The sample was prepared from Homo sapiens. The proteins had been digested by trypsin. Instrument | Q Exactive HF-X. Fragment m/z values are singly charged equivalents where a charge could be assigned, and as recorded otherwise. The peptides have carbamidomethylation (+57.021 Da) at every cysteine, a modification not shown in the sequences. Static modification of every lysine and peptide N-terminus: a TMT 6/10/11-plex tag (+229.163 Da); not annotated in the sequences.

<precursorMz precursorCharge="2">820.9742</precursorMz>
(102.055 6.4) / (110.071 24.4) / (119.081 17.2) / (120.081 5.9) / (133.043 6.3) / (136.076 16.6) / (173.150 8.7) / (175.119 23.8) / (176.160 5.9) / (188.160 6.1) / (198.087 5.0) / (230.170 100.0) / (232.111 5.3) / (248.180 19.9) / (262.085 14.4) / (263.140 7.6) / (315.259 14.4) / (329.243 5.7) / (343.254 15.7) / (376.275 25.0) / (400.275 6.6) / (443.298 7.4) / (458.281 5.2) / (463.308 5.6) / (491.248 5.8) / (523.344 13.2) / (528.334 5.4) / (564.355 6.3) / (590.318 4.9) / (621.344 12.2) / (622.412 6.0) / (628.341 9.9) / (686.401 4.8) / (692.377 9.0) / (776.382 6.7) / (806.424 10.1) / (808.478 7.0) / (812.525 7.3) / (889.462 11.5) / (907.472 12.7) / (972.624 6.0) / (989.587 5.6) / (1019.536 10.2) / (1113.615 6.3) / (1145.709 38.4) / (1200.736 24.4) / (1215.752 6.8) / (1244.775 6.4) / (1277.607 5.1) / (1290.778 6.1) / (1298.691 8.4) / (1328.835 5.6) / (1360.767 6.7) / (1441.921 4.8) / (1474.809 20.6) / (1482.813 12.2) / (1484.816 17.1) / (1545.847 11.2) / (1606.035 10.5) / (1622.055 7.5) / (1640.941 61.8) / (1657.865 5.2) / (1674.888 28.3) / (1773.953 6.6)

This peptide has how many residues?
11 amino acid residues.

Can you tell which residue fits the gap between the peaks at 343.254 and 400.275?
With a residue mass of 57.021, glycine (G) matches the gap of 57.021.

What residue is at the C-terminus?
K = lysine.

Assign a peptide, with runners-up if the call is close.
IGQGTFGEVFK - firm, 99%

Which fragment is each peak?
y1 at 376.275, y2 at 523.344, y3 at 622.412, y5 at 808.478, y8 at 1113.615, y9(2+) at 621.344, y10 at 1298.691, b1 at 343.254, b2 at 400.275, b3 at 528.334, b5 at 686.401, b8 at 1019.536, a1 at 315.259, p at 1640.941, imm E at 102.055, imm F at 120.081, intact tag at 230.170

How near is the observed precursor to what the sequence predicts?
The error is -0.1 ppm relative to the theoretical m/z of 820.9742.

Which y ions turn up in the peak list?
y1, y2, y3, y5, y8, y9 and y10.

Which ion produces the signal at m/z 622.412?
m/z 622.412 is assigned as y3, that is, the last 3 residues (VFK), charge 1+.

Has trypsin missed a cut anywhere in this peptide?
Zero.